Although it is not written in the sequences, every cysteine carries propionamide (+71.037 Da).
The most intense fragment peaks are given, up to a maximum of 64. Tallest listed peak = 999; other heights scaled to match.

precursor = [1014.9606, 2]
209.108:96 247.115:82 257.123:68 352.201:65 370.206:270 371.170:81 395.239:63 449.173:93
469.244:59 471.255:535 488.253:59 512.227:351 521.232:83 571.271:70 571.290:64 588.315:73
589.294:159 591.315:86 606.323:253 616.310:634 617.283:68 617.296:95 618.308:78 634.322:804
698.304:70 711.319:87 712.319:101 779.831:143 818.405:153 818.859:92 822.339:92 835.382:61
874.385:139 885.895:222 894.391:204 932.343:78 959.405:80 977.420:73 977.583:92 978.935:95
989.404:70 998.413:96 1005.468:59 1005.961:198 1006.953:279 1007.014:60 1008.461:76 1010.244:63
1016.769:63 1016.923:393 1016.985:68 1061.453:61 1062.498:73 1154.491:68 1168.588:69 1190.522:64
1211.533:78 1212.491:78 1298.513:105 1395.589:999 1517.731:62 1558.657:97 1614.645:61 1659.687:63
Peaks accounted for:
512.23  y(3) +YCR
711.32  y(5) +AQ
1154.49  y(9)
1211.53  y(10) +G
1395.59  y(12) +PS
698.30  y(12)^2
1558.66  y(13) +Y
779.83  y(13)^2
1659.69  y(14) +T
894.39  y(15)^2 +Q
370.21  b(3) +IQQ
471.26  b(4) +T
634.32  b(5) +Y
818.41  b(7) +PS
1190.52  b(11)
352.20  b(3)-18
616.31  b(5)-18
617.30  b(5)-17
606.32  a(5)
1005.96  prec-18^2
257.12  int(QQ)
521.23  int(QQTY)
Assignment: IQQTYPSGGEEQAQYCR
Confidence: confident
Modifications: only the fixed ones | Theoretical neutral mass: 2027.9007 Da | Share of listed intensity explained: 57% | Bond coverage: 9 of 16 | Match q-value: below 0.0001 | Organism: Homo sapiens | Observed mass: 2027.907 Da | Order taken from the database: I1-Q2, P6-S7, G9-E11, A13-Q14, Y15-R17

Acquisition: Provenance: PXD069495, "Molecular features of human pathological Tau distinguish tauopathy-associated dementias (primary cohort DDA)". The biological source of the sample is Homo sapiens. Sample conditions: material: cerebral cortex; clinical group: chronic traumatic encephalopathy; extract: sarkosyl-insoluble fraction. Enzyme: trypsin. Analysis was carried out on timsTOF Pro.